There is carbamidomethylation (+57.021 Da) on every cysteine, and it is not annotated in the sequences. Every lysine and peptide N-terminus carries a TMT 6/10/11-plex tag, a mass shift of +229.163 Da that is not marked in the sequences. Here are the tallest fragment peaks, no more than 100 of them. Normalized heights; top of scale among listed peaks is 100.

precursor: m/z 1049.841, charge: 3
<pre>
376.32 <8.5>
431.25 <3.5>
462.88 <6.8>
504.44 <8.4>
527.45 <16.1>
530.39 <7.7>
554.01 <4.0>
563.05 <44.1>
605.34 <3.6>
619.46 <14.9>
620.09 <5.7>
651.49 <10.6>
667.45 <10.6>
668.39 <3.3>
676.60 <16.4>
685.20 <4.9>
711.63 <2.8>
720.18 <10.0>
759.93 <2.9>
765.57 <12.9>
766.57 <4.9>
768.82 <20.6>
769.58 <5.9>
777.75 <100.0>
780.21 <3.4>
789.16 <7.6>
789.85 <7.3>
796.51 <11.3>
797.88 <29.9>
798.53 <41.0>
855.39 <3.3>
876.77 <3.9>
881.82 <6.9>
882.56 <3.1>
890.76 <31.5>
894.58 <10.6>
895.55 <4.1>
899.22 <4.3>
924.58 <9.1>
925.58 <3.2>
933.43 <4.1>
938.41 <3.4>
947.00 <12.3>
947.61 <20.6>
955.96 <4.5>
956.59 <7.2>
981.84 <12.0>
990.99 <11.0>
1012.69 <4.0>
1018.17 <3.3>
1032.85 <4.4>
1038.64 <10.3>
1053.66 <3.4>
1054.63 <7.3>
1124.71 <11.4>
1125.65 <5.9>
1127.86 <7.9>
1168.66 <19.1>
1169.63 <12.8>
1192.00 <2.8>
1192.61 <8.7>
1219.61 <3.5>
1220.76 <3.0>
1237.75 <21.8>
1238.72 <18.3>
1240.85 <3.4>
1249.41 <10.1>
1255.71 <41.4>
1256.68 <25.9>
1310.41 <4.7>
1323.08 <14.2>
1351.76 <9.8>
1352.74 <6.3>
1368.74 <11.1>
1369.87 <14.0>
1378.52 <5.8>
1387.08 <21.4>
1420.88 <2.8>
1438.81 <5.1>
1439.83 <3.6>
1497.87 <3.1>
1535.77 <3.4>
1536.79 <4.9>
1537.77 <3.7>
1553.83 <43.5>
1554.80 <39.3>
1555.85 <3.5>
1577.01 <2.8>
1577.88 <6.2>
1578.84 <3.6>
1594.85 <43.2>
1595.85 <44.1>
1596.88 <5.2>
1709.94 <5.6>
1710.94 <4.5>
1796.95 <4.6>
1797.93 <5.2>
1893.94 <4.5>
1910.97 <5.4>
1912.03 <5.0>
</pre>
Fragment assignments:
- 376.32: y1 +K
- 504.44: y2 +Q
- 651.49: y3 +F
- 765.57: y4 +N
- 894.58: y5 +E
- 1054.63: y6 +C
- 1168.66: y7 +N
- 1255.71: y8 +S
- 1368.74: y9 +L
- 1497.87: y10 +E
- 1594.85: y11 +P
- 797.88: y11^2
- 1709.94: y12 +D
- 1796.95: y13 +S
- 899.22: y13^2
- 1910.97: y14 +N
- 955.96: y14^2
- 1012.69: y15^2 +I
- 431.25: b2 +NS
- 530.39: b3 +V
- 667.45: b4 +H
- 796.51: b5 +E
- 924.58: b6 +Q
- 462.88: b6^2
- 1053.66: b7 +E
- 527.45: b7^2
- 1124.71: b8 +A
- 563.05: b8^2
- 1237.75: b9 +I
- 619.46: b9^2
- 1351.76: b10 +N
- 676.60: b10^2
- 1438.81: b11 +S
- 720.18: b11^2
- 1553.83: b12 +D
- 777.75: b12^2
- 890.76: b14^2 +PE
- 1249.41: b20^2
- 1323.08: b21^2 +F
- 1387.08: b22^2 +Q
- 1577.88: y11-NH3
- 1893.94: y14-NH3
- 1420.88: b11-H2O
- 1535.77: b12-H2O
- 1536.79: b12-NH3
- 981.84: b16-H2O^2
- 1038.64: b17-H2O^2
- 947.00: b15^2 or y14-H2O^2
- 668.39: b4 M+1
- 766.57: y4 M+1
- 895.55: y5 M+1
- 925.58: b6 M+1
- 1125.65: b8 M+1
- 1169.63: y7 M+1
- 1238.72: b9 M+1
- 1256.68: y8 M+1
- 1352.74: b10 M+1
- 1439.83: b11 M+1
- 1537.77: b12-NH3 M+1
- 1554.80: b12 M+1
- 1578.84: y11-NH3 M+1
- 1595.85: y11 M+1
- 1710.94: y12 M+1
- 1797.93: y13 M+1
- 1912.03: y14 M+1
Suggested sequence: NSVHEQEAINSDPELSNCENFQK
Reliability: very strong, 99%
Mods: only the fixed ones; Chemical formula: C126[13C]8H209N35[15N]2O48S; Calculated mass: 3146.4981 Da; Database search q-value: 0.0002; Source protein: Spindle and kinetochore-associated protein 3 (SKA3, Q8IX90); Position in protein: 109-131

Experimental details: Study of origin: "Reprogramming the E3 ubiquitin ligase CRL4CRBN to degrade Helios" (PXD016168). The biological material was derived from Homo sapiens. Urea lysis, reduction/alkylation, methanol/chloroform precipitation, LysC/trypsin digestion, TMT 11-plex labelling, high-pH reversed-phase fractionation into 24 pooled fractions; nanoLC 190 min gradient on Orbitrap Fusion Lumos. Protein cleavage by trypsin. MS instrument: Orbitrap Fusion Lumos | fragmentation: CID. The fragment scans are low resolution (about ±0.5 m/z).